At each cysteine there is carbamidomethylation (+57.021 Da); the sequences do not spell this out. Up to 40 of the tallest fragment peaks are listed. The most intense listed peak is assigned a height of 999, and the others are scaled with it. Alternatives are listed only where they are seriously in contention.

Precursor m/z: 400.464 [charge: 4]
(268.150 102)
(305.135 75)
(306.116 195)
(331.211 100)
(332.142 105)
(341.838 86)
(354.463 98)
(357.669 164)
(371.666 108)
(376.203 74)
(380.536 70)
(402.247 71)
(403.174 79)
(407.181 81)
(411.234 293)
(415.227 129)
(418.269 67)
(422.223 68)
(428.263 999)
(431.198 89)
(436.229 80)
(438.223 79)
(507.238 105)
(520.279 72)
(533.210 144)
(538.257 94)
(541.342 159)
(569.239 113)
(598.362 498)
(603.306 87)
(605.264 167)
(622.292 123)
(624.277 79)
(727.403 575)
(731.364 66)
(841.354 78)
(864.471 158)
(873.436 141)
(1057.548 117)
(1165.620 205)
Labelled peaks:
ion	m/z
y3	331.211
y4-NH3	411.234
y4	428.263
b4	436.229
y5	541.342
y6	598.362
y7	727.403
y8	864.471
Suggested sequence: LQGHPTTHEGLPGVR (very high)
Molecular formula: C69H111N23O21
Bonds covered: 7 of 14
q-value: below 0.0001
Precursor neutral mass: 1597.827 Da
Order not shown by the fragments: L1-H4, P5-T7, G13-R15

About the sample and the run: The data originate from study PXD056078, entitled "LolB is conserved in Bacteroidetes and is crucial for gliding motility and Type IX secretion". Species: Flavobacterium johnsoniae. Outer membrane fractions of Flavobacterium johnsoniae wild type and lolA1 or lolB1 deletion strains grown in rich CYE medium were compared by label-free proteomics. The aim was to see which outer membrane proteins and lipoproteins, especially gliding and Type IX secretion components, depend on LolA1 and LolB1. Membranes pelleted by ultracentrifugation, inner membrane solubilized with N-lauroylsarcosine; FASP trypsin digestion; nanoElute2 60 min gradient, C18 25 cm column; timsTOF Pro PASEF; PEAKS label-free quantification. Proteins were cut into peptides with trypsin. Instrument: timsTOF Pro.